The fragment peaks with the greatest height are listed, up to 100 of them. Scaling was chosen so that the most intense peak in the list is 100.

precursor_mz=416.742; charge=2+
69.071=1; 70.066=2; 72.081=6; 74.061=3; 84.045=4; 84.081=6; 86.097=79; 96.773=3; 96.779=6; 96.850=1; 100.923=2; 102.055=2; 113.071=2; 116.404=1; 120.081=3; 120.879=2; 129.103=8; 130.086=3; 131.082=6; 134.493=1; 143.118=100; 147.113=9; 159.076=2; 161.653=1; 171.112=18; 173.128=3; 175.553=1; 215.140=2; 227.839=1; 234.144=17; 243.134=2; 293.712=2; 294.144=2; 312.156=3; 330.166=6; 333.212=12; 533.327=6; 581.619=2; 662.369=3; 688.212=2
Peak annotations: 143.118 a2, 86.097 L/I immonium, 171.112 b2, 234.144 y2, 333.212 y3, 147.113 y1, 129.103 y1-H2O, 72.081 V immonium, 533.327 y5, 330.166 int. LES, 84.081 K-NH3 immonium, 84.045 E-H2O immonium, 662.369 y6, 130.086 y1-NH3, 312.156 int. LES-H2O, 243.134 int. LE, 102.055 E immonium, 215.140 y4-NH3++
Putative IDs:
1) GLESIVSK	95%
Calculated mass: 831.4702 Da
Share of listed intensity explained: 85%
Cleavages seen: 5 of 7
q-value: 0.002
Protein: Exodeoxyribonuclease 7 small subunit (xseB, P54522)
Species: Bacillus subtilis
Observed mass: 831.469 Da

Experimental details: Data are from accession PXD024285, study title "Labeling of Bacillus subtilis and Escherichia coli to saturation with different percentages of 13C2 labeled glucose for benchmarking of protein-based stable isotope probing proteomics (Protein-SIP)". The study's record names Escherichia coli and Bacillus subtilis subsp. subtilis 6051-HGW. Cell pellets lysed in SDS/DTT buffer at 95 °C, FASP tryptic digestion; 400-800 ng peptides on C18 precolumn and 50 cm PepMap C18 column, 140 min gradient, Q Exactive Plus, MS1 resolution 70,000, data-dependent MS/MS. Experimental condition: strain: ATCC 6051; material: cells; medium: Bacillus minimal medium with glucose; treatment: glucose-2-13C labeling; dose: 0% 13C2 glucose (natural abundance). Proteolysis: trypsin. Recorded with HCD fragmentation (instrument: Q Exactive Plus).